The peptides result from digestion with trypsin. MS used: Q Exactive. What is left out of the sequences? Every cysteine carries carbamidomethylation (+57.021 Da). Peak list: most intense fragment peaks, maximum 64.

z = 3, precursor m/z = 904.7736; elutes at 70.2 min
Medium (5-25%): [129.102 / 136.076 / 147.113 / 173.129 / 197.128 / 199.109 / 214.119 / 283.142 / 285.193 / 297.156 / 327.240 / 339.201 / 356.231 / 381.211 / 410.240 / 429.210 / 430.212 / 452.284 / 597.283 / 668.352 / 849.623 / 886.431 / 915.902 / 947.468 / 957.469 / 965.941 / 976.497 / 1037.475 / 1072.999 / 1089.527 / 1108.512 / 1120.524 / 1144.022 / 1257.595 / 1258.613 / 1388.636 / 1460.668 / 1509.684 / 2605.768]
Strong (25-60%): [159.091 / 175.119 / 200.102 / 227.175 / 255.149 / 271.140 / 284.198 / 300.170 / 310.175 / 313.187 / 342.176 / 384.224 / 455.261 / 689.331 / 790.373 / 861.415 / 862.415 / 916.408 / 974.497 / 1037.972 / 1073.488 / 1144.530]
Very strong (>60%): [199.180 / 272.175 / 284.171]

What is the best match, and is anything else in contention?
LIGAAAAAGSVGQADAMHYAAAFSEAYK (prob. 0.99)

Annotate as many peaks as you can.
y(1) at 147.113, y(2) at 310.175, y(3) at 381.211, y(5) at 597.283, y(8) at 886.431, y(9) at 957.469, y(10) at 1120.524, y(11) at 1257.595, y(12) at 1388.636, y(17)^2 at 915.902, y(20)^2 at 1037.475, y(21)^2 at 1072.999, y(22)^2 at 1108.512, y(23)^2 at 1144.022, b(2) at 227.175, b(3) at 284.198, y(1)-H2O at 129.102, b(22)-NH3^2 at 976.497, a(2) at 199.180, internal-GAA at 200.102, internal-AAA at 214.119, internal-GAAA at 271.140, internal-IGAA at 313.187, immonium Y at 136.076, y(21)^2 M+1 at 1073.488, y(23)^2 M+1 at 1144.530, y(11) M+1 at 1258.613